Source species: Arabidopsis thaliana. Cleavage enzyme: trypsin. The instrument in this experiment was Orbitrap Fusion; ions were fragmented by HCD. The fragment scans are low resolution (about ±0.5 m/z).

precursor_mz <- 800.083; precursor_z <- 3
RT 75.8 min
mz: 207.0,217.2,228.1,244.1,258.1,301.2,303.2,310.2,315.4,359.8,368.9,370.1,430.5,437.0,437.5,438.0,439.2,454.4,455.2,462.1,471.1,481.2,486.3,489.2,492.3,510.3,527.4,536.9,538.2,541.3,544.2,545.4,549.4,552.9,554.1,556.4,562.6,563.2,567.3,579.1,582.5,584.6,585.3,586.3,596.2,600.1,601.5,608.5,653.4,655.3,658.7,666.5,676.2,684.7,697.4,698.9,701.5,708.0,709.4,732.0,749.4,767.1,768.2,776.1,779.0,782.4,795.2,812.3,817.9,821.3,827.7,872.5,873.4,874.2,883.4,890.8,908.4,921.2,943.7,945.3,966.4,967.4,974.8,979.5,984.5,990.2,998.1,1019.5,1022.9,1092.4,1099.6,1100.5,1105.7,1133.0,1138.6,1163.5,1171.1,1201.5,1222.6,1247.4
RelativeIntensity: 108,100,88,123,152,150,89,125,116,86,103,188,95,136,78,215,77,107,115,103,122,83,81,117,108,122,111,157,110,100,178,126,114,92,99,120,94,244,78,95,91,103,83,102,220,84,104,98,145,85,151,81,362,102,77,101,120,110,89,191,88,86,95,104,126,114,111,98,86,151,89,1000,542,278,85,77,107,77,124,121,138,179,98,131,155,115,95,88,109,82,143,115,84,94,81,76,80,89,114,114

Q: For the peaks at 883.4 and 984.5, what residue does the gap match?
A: Difference 101.1, in line with threonine (T) (residue mass 101.0).

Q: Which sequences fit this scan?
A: AVGENILDATVSENLPVLATDEK
Chance of being right: 0.99

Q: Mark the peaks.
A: 492.3 (y4); 676.2 (y6); 872.5 (y8); 1099.6 (y10); 708.0 (y13 2+); 228.1 (b3); 471.1 (b5); 697.4 (b7); 883.4 (b9); 984.5 (b10); 258.1 (y2-H2O); 567.3 (b6-NH3); 556.4 (a6); 812.3 (b8 or b16 2+); 873.4 (y8 isotope); 1100.5 (y10 isotope)

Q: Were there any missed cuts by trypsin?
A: Count: 0.